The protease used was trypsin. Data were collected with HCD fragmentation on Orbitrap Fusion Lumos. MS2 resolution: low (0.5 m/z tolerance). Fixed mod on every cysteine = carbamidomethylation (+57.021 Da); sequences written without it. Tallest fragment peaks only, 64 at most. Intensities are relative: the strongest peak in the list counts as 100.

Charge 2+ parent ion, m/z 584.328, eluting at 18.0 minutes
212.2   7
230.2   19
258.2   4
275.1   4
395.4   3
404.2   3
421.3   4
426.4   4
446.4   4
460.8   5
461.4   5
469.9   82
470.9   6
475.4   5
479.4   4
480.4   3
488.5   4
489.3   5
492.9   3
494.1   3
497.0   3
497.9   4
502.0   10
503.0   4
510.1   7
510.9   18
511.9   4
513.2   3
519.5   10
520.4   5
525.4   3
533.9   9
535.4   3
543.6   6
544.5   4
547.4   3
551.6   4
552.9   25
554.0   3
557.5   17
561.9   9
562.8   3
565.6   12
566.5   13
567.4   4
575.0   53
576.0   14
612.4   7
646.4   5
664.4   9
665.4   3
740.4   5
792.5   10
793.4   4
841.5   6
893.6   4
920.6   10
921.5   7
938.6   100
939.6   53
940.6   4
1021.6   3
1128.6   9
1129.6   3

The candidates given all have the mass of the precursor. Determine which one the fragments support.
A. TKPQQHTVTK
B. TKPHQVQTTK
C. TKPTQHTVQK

Final answer: C, TKPTQHTVQK.

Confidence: 99%
Identified fragments: 212.2 is b2-H2O; 230.2 is b2; 258.2 is y2-NH3; 275.1 is y2; 469.9 is y8 2+; 475.4 is y4; 533.9 is y9 2+; 575.0 is precursor-H2O 2+; 612.4 is y5; 740.4 is y6; 841.5 is y7; 893.6 is b8; 920.6 is y8-H2O; 938.6 is y8; 939.6 is y8 isotope; 1021.6 is b9